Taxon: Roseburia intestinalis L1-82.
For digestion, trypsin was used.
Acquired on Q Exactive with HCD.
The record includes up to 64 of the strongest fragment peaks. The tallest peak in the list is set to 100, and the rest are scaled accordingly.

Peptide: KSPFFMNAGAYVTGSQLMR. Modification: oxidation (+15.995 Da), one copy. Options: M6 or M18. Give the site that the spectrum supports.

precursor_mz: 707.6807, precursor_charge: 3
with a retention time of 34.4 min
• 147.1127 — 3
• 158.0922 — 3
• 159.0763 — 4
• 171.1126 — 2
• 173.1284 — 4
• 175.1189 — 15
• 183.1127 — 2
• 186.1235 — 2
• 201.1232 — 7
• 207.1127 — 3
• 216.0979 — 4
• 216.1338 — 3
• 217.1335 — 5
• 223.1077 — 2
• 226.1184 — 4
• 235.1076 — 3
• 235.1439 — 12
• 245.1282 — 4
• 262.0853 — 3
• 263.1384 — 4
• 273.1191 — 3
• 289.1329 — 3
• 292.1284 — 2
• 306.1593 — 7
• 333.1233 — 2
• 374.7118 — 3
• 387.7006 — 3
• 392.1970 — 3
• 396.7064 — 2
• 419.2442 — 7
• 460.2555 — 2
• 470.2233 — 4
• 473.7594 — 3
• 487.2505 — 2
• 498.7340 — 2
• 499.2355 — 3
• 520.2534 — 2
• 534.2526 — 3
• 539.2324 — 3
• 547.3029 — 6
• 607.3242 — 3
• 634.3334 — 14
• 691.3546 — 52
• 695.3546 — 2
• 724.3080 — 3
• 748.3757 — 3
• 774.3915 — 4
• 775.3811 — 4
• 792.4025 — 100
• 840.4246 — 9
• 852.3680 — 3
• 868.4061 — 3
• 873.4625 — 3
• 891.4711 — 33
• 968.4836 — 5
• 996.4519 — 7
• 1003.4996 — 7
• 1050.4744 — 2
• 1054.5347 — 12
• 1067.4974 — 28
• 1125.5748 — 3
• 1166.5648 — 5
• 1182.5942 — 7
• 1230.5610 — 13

KSPFFM[Oxidation]NAGAYVTGSQLMR, modified at M6. On the basis of y6 at 691.3546, y7 at 792.4025 and y8 at 891.4711, the site that fits is M6, not M18.

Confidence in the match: 99%
Assigned peaks:
| m/z | ion |
|---|---|
| 175.1189 | y1 |
| 306.1593 | y2 |
| 419.2442 | y3 |
| 547.3029 | y4 |
| 634.3334 | y5 |
| 691.3546 | y6 |
| 792.4025 | y7 |
| 396.7064 | y7²⁺ |
| 891.4711 | y8 |
| 1054.5347 | y9 |
| 1125.5748 | y10 |
| 1182.5942 | y11 |
| 216.1338 | b2 |
| 460.2555 | b4 |
| 607.3242 | b5 |
| 868.4061 | b7 |
| 470.2233 | b8²⁺ |
| 996.4519 | b9 |
| 498.7340 | b9²⁺ |
| 1067.4974 | b10 |
| 534.2526 | b10²⁺ |
| 1230.5610 | b11 |
| 158.0922 | y1-NH3 |
| 289.1329 | y2-NH3 |
| 774.3915 | y7-H2O |
| 775.3811 | y7-NH3 |
| 387.7006 | y7-H2O²⁺ |
| 873.4625 | y8-H2O |
| 1003.4996 | b10-CH4SO |
| 1050.4744 | b10-NH3 |
| 1166.5648 | b11-CH4SO |
| 159.0763 | internal-TG |
| 173.1284 | internal-VT-CO |
| 183.1127 | internal-VT-H2O |
| 201.1232 | internal-VT |
| 207.1127 | internal-AY-CO |
| 216.0979 | internal-SQ |
| 217.1335 | internal-PF-CO |
| 235.1076 | internal-AY |
| 235.1439 | internal-YV-CO |
| 245.1282 | internal-PF |
| 262.0853 | internal-M[Oxidation]N |
| 263.1384 | internal-YV |
| 273.1191 | internal-GSQ |
| 292.1284 | internal-GAY |
| 333.1233 | internal-M[Oxidation]NA |
| 392.1970 | internal-PFF |
| 539.2324 | internal-PFFM[Oxidation] |
| 724.3080 | internal-PFFM[Oxidation]NA |
| 499.2355 | b9²⁺ 13C |